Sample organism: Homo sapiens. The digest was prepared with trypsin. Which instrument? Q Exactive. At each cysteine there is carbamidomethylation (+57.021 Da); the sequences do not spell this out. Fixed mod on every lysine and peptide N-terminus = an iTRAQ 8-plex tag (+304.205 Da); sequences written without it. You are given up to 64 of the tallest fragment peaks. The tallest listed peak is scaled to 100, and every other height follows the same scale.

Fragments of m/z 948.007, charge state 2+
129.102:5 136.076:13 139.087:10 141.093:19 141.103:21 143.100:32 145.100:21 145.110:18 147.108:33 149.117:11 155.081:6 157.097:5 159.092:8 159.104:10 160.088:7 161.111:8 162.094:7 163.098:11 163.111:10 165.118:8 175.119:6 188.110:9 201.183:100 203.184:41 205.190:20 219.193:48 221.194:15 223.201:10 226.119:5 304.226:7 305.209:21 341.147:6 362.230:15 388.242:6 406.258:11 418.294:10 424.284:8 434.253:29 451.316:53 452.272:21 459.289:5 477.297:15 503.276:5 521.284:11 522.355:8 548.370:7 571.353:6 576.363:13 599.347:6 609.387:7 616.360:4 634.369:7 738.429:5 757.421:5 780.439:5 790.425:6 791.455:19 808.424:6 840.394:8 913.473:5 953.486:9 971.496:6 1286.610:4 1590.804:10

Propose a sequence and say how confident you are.
ESLSSYWESAK [99%]

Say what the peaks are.
| m/z | ion |
|---|---|
| 451.32 | y1+ |
| 522.36 | y2+ |
| 609.39 | y3+ |
| 738.43 | y4+ |
| 434.25 | b1+ |
| 521.28 | b2+ |
| 634.37 | b3+ |
| 808.42 | b5+ |
| 971.50 | b6+ |
| 1286.61 | b8+ |
| 503.28 | b2-H2O+ |
| 616.36 | b3-H2O+ |
| 790.43 | b5-H2O+ |
| 953.49 | b6-H2O+ |
| 406.26 | a1+ |
| 780.44 | a5+ |
| 136.08 | Imm-Y |
| 159.09 | Imm-W |
| 305.21 | tag ion |

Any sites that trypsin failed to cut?
No missed cleavages.

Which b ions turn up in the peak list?
b1, b2, b3, b5, b6 and b8.

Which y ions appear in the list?
y1, y2, y3 and y4.

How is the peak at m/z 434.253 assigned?
Identity of m/z 434.253: b1+ - the first residue (E), charge 1+.